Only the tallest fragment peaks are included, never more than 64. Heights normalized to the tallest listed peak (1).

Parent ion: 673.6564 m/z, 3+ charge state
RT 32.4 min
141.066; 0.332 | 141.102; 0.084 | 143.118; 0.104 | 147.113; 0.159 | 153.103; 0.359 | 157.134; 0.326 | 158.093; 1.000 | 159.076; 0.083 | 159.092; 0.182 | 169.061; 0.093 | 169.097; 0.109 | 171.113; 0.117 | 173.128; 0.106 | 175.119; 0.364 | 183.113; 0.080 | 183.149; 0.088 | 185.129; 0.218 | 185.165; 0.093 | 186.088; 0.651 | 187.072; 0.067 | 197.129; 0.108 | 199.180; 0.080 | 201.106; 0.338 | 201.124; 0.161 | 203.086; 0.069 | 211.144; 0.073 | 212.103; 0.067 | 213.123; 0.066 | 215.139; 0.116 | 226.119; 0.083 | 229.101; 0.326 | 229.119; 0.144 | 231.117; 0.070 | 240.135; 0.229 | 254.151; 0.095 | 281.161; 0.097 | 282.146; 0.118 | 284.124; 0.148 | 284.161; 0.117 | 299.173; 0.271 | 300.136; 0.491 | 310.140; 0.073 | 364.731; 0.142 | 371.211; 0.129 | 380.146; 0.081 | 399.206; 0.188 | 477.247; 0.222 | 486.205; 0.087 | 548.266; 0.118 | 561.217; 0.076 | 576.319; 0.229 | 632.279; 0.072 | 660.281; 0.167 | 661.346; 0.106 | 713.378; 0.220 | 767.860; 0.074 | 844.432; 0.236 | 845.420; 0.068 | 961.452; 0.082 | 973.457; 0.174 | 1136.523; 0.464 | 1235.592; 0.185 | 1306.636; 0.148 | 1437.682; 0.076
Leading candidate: NALDAPMAVYEMHVGSWK (high, 99%)
Backbone bonds with an ion: 12 of 17
Species: Nitrospira moscoviensis
Observed mass: 2017.947 Da
Matched peaks: 147.11 is y1, 158.09 is a2, 159.09 is Imm-W, 169.06 is b2-NH3, 186.09 is b2, 281.16 is b3-H2O, 282.15 is b3-NH3, 284.12 is internal DAP, 299.17 is b3, 300.14 is internal APM, 399.21 is internal PMAV, 477.25 is y4, 561.22 is internal YEMH, 576.32 is y5, 713.38 is y6, 767.86 is y13 2+, 973.46 is y8, 1136.52 is y9, 1235.59 is y10, 1306.64 is y11, 1437.68 is y12

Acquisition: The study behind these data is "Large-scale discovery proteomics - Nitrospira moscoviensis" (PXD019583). The sample originates from Nitrospira moscoviensis. The sample: strain: M-1; genome: NZ_CP011801.1; material: cells; medium: NOB mineral salts medium with nitrite; setting: membrane bioreactor, steady state; extract: membrane protein fraction (DDM solubilised). Proteins were proteolysed with trypsin. The mass spectrometer was Q Exactive.